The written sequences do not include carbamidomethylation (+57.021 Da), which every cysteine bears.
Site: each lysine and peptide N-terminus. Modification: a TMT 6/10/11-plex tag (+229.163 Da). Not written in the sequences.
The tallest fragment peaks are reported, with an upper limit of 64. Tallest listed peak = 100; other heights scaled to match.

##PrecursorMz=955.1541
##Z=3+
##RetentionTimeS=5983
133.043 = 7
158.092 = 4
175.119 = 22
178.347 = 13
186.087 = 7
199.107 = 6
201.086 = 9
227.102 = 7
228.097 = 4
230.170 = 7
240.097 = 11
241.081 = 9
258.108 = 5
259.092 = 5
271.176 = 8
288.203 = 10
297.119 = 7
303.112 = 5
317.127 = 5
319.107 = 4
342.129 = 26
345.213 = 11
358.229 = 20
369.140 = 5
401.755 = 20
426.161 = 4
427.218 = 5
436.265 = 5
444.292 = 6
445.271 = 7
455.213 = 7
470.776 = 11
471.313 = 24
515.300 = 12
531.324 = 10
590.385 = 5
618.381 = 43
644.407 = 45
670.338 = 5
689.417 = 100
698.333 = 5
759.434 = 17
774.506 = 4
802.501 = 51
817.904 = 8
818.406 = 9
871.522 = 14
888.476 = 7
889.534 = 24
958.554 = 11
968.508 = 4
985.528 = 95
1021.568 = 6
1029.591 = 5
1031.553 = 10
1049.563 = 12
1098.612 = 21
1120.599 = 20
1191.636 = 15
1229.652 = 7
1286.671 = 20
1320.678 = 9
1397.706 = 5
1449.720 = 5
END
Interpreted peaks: {"175.119": "y1", "288.203": "y2", "444.292": "y4", "531.324": "y5", "644.407": "y6", "759.434": "y7", "888.476": "y8", "985.528": "y9", "1098.612": "y10", "1229.652": "y11", "1286.671": "y12", "358.229": "b1", "471.313": "b2", "618.381": "b3", "689.417": "b4", "802.501": "b5", "889.534": "b6", "1049.563": "b7", "1120.599": "b8", "1191.636": "b9", "1320.678": "b10", "1449.720": "b11", "158.092": "y1-NH3", "271.176": "y2-NH3", "968.508": "y9-NH3", "1397.706": "y13-NH3", "871.522": "b6-H2O", "1031.553": "b7-H2O", "590.385": "a3", "774.506": "a5", "1021.568": "a7", "186.087": "internal-QG", "199.107": "internal-PE-CO", "201.086": "internal-AE", "227.102": "internal-PE", "240.097": "internal-EQ-H2O", "241.081": "internal-EE-H2O", "258.108": "internal-EQ", "259.092": "internal-EE", "303.112": "internal-CAA", "317.127": "internal-QGM", "319.107": "internal-SCA", "342.129": "internal-PED", "455.213": "internal-LPED", "133.043": "imm. C(cam)", "230.170": "whole tag"}
Rank 1: QLFALSCAAEEQGMLPEDLSGVIR 99%
Calculated mass: 2862.4459 Da | Explained intensity: 84% | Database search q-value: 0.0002 | Source protein: Guanine nucleotide-binding protein G(i) subunit alpha-2 (Gnai2, P08752) | Species: Mus musculus | Measured neutral mass: 2862.440 Da

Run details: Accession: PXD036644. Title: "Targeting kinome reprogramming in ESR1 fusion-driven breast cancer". Species in the dataset: Homo sapiens and Mus musculus. Recorded for this sample: material: patient-derived xenograft tumor; clinical group: ER-positive breast cancer; fraction: 05. The peptides result from digestion with trypsin. Fragmentation: HCD; instrument: LTQ Orbitrap.